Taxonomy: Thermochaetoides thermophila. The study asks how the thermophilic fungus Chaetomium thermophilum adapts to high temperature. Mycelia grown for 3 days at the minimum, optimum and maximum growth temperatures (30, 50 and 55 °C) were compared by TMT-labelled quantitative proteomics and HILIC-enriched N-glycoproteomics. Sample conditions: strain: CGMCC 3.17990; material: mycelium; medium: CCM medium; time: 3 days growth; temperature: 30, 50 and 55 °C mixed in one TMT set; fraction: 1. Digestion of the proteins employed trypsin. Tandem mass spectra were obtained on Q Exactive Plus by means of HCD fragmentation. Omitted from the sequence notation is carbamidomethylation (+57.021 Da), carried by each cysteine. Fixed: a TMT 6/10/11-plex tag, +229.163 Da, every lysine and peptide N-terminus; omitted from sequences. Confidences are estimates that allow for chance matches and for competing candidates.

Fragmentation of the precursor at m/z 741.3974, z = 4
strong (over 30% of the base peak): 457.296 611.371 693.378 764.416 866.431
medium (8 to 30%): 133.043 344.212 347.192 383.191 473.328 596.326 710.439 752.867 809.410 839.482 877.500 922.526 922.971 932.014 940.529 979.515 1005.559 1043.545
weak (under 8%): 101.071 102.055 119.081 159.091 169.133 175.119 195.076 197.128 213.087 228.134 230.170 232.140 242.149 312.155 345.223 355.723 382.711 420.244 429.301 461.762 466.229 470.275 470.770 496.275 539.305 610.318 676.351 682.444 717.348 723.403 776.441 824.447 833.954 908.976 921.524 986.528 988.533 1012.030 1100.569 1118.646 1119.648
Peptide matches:
- NIPGVETCPVDALNLLQLAPGGHLGR + a sodium ion in place of a proton (+21.982 Da) (site open) 0.90
Organism: Chaetomium thermophilum; Observed mass: 2961.560 Da
Ions assigned: 101.071 is Q immonium, 102.055 is E immonium, 133.043 is C(cam) immonium, 169.133 is internal PV-CO, 175.119 is y1, 197.128 is internal PV, 228.134 is internal LN, 230.170 is cleaved tag, 232.140 is y2, 242.149 is internal LQ, 344.212 is b1, 345.223 is y3, 347.192 is y7++, 382.711 is y8++, 383.191 is internal PGVE, 429.301 is a2, 457.296 is b2, 539.305 is y5, 596.326 is y6, 611.371 is b4, 676.351 is y7-NH3, 682.444 is a5, 693.378 is y7, 710.439 is b5, 764.416 is y8, 833.954 is y16++, 839.482 is b6, 877.500 is y9, 922.526 is b7-H2O, 932.014 is y18++, 940.529 is b7, 988.533 is y10-NH3, 1005.559 is y10, 1012.030 is y19++, 1100.569 is b8, 1118.646 is y11, 1119.648 is y11 13C